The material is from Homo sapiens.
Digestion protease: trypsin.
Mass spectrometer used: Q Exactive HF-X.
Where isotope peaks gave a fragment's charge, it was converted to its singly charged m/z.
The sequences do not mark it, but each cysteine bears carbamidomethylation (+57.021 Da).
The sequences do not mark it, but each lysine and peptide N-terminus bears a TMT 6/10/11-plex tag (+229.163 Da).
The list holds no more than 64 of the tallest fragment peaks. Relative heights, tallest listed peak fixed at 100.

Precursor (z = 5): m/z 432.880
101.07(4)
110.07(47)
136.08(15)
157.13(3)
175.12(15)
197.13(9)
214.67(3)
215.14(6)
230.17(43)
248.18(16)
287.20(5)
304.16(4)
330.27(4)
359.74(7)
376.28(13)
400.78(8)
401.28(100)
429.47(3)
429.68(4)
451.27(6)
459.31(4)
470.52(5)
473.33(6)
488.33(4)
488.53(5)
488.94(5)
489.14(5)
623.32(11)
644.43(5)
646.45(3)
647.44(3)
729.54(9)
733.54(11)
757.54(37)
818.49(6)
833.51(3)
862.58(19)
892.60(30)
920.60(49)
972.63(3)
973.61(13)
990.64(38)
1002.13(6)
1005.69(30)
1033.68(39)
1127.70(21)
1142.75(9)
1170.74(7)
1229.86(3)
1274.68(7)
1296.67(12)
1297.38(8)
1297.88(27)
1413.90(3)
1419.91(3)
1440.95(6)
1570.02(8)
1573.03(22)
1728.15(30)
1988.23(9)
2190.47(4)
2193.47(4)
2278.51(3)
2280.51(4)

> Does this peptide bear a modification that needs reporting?
No, none to report.

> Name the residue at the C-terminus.
K (lysine).

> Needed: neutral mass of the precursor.
First m/z − 1.00728, then × 5: 2159.364 Da.

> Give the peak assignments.
m/z 376.28: y1 +K
m/z 733.54: y2 +K
m/z 862.58: y3 +E
m/z 990.64: y4 +Q
m/z 1127.70: y5 +H
m/z 757.54: b3 +GLK
m/z 920.60: b4 +Y
m/z 1033.68: b5 +L
m/z 1170.74: b6 +H
m/z 972.63: y4-18
m/z 973.61: y4-17
m/z 729.54: a3
m/z 892.60: a4
m/z 1005.69: a5
m/z 1142.75: a6
m/z 429.47: parent-17^5
m/z 101.07: imm Q
m/z 110.07: imm H
m/z 136.08: imm Y
m/z 230.17: intact tag
m/z 429.68: parent-17^5+i

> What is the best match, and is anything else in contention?
GLKYLHQEKK [99%]

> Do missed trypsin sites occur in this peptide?
2 in total, after K3 and K9.